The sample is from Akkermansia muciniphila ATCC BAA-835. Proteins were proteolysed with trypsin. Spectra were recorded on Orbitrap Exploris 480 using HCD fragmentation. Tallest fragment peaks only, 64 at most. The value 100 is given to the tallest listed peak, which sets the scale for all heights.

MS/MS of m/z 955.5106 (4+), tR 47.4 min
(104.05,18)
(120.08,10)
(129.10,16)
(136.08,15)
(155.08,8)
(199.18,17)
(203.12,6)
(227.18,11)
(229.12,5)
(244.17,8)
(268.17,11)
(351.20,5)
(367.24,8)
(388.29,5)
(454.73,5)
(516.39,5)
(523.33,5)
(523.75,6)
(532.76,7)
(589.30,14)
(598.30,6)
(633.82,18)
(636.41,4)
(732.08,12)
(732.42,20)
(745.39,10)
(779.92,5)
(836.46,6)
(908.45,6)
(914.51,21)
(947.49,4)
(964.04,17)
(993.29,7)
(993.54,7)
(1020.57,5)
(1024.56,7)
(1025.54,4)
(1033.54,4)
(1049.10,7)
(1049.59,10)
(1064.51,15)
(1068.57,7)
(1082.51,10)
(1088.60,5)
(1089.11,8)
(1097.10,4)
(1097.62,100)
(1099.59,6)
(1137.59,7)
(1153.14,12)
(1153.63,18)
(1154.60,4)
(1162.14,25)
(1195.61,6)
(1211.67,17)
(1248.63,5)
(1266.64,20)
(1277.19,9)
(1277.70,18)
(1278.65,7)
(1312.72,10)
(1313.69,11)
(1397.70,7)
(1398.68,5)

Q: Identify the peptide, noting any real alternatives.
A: LLGEGGFAYSSLAMVEPGIVGVLYEENQEHIKKLK [0.99]

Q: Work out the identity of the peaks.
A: 104.05 (Imm-M), 120.08 (Imm-F), 129.10 (y1-H2O+), 136.08 (Imm-Y), 155.08 (int(PG)), 199.18 (a2+), 227.18 (b2+), 229.12 (int(VE)), 268.17 (int(PGI)), 367.24 (int(PGIV)), 388.29 (y3+), 516.39 (y4+), 523.33 (int(PGIVGV)), 732.08 (y19+++), 732.42 (y19+++ M+1), 745.39 (b8+), 779.92 (y12++), 836.46 (y13++), 908.45 (b9+), 914.51 (y15++), 964.04 (y16++), 1020.57 (y17++), 1025.54 (y27+++), 1049.10 (y18++), 1049.59 (y18++ M+1), 1064.51 (b11-H2O+), 1082.51 (b11+), 1088.60 (y19-H2O++), 1089.11 (y19-NH3++), 1097.62 (y19++), 1153.14 (y20-H2O++), 1153.63 (y20-NH3++), 1162.14 (y20++), 1195.61 (b12+), 1211.67 (y21++), 1248.63 (b13-H2O+), 1266.64 (b13+), 1277.19 (y22++), 1277.70 (y22++ M+1), 1312.72 (y23++), 1397.70 (b14+)

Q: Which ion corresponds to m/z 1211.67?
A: It is y21++ at m/z 1211.67: the last 21 residues (VEPGIVGVLYEENQEHIKKLK), charge 2+.